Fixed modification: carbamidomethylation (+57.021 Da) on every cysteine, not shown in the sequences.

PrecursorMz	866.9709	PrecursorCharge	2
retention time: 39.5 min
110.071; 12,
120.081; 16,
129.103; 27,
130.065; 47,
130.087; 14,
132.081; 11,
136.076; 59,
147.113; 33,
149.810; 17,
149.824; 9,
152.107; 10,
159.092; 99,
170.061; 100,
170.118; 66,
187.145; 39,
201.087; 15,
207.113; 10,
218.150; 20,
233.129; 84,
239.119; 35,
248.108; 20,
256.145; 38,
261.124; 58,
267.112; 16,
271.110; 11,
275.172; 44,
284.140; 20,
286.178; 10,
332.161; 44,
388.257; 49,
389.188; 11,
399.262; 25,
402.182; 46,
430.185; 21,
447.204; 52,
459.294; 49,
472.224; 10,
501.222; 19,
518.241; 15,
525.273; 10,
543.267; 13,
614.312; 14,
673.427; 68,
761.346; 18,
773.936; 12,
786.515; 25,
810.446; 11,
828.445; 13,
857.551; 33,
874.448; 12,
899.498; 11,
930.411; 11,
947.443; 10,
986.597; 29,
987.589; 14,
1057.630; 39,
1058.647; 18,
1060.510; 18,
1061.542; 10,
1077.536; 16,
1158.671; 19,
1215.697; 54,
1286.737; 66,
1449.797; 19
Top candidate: WPYAGTAEAIK[hydroxyisobutyryl]ALGAK
Probability: 90%
Modified residues: hydroxyisobutyrylation on K11 | Molecular formula: C81H125N19O23 | Calculated monoisotopic mass: 1731.9196 Da | Precursor error: +4.4 ppm | Intensity explained: 62% | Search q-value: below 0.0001 | Order not shown by the fragments: none
Explained peaks: {"129.103": "y1-18", "130.087": "y1-17", "136.076": "imm(Y)", "147.113": "y1", "159.092": "imm(W)", "201.087": "int. AE", "218.150": "y2", "233.129": "int. PY-28", "256.145": "a2", "261.124": "int. PY", "275.172": "y3", "284.140": "b2", "286.178": "int. K[hydroxyisobutyryl]A", "332.161": "int. PYA", "388.257": "y4", "399.262": "int. AIK[hydroxyisobutyryl]", "447.204": "b3", "459.294": "y5", "518.241": "b4", "673.427": "y6", "773.936": "y15(2+)", "786.515": "y7", "857.551": "y8", "986.597": "y9", "1057.630": "y10", "1060.510": "b10", "1158.671": "y11", "1215.697": "y12", "1286.737": "y13", "1449.797": "y14"}

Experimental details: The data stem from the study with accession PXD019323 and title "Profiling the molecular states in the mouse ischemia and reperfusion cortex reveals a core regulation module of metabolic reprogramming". The sample was prepared from Mus musculus. Protein digestion was performed with trypsin. The spectra come from Q Exactive Plus, and fragmentation was by HCD.